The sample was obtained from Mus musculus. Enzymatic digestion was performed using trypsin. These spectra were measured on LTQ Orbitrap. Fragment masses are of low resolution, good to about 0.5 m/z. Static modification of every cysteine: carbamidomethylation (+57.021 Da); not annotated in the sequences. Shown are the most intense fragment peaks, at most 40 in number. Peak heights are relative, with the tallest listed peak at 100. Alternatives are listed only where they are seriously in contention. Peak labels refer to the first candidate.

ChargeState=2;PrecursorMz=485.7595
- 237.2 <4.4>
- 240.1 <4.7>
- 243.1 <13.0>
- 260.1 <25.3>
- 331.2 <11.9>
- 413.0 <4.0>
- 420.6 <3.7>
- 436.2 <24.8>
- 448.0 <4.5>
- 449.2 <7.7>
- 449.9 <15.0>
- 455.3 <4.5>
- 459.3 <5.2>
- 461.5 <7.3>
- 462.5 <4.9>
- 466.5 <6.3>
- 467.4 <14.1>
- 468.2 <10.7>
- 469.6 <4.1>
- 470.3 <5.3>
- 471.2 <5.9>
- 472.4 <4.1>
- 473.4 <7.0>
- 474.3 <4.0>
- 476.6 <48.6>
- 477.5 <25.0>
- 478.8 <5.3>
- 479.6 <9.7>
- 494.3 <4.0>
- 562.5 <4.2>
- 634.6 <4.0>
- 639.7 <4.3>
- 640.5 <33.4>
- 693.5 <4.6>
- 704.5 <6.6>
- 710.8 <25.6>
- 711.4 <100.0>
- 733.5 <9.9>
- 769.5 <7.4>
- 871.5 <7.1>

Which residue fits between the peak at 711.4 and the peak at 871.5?
A gap of 160.1 fits cysteine (C) with carbamidomethylation, residue mass 160.0.

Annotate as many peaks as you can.
b(2): 260.1
b(3): 331.2
y(8) 2+: 436.2
y(5)-H2O: 459.3
parent-H2O 2+: 476.6
b(4): 494.3
y(6): 640.5
y(7)-H2O: 693.5
y(7): 711.4
y(8): 871.5

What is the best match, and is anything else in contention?
VCAYGPGLK(+6) - 99%

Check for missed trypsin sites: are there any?
None were missed.

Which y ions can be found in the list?
y6, y7 and y8.